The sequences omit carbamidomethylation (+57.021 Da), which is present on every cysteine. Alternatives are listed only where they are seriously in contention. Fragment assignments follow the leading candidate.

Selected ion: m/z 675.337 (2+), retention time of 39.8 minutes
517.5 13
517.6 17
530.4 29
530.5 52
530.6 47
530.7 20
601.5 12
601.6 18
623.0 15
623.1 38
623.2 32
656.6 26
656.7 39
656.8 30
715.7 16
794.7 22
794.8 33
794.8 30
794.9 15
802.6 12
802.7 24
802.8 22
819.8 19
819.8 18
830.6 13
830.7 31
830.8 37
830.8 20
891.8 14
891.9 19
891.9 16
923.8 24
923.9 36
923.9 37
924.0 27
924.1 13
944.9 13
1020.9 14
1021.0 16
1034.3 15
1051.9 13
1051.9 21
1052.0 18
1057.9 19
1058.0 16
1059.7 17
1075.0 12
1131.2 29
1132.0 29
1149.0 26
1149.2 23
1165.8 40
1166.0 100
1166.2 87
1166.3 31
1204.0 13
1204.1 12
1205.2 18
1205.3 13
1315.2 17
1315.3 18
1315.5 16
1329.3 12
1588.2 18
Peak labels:
1166.0,y9+
923.9,y7+
794.8,y6+
1051.9,y8+
1057.9,b9-NH3+
517.6,y4+
1204.0,b10+
944.9,b8-NH3+
Ranking:
#1 IANQENYQIEK | about even
Neutral mass: 1348.659 Da

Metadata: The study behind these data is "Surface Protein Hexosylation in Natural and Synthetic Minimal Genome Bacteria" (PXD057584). Species listed for the study: Mycoplasmoides genitalium G37 and Mycoplasma mycoides subsp. capri str. GM12. Sample conditions: strain: JCVI-Syn3A; material: membrane-enriched cell fraction; genotype: synthetic minimal genome; medium: SP4 medium with 3 mg/mL maltose; time: stationary phase; extract: trypsin/Lys-C digest, C18 cleanup. Protein cleavage by trypsin. These spectra were measured on LTQ Orbitrap Velos Pro. Low-resolution MS/MS; allow 0.5 m/z on fragment masses.